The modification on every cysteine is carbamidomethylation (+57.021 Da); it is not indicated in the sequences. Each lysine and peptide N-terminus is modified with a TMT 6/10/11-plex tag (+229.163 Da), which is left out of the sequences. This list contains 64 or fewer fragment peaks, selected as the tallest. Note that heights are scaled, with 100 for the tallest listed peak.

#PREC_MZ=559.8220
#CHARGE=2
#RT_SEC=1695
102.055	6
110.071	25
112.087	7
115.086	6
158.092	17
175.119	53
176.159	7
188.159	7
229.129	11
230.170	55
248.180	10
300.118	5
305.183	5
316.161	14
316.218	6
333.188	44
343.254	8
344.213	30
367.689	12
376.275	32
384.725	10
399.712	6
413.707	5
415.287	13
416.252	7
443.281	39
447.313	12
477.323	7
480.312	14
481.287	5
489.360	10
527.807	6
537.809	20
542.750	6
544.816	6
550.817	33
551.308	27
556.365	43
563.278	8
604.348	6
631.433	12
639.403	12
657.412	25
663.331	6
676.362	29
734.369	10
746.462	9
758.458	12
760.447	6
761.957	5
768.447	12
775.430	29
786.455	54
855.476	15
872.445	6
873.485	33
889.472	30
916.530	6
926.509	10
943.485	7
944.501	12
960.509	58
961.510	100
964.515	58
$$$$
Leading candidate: NVLTESAR - high
PTMs: only the fixed ones
Formula: C44[13C]4H84N13[15N]O16
Monoisotopic mass: 1117.6294 Da
Error: +0.0 ppm
Backbone bonds with an ion: 7 of 7
Precursor neutral mass: 1117.629 Da
Order taken from the database: none
Annotation:
mz,ion
102.055,immonium E
112.087,immonium R-NH3
158.092,y1-NH3
175.119,y1
229.129,y2-NH3
230.170,cleaved tag
316.161,y3-NH3
316.218,a1
333.188,y3
344.213,b1
415.287,a2
443.281,b2
550.817,precursor-H2O++
551.308,precursor-NH3++
556.365,b3
563.278,y5
639.403,b4-H2O
657.412,b4
676.362,y6
758.458,a5
768.447,b5-H2O
775.430,y7
786.455,b5
855.476,b6-H2O
873.485,b6
926.509,b7-H2O

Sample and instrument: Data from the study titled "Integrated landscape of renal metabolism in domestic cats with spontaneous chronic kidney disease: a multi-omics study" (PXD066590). The sample was sourced from Felis catus. Conditions of this sample: material: kidney cortex. The peptides result from digestion with trypsin. Data acquired on Orbitrap Fusion Lumos.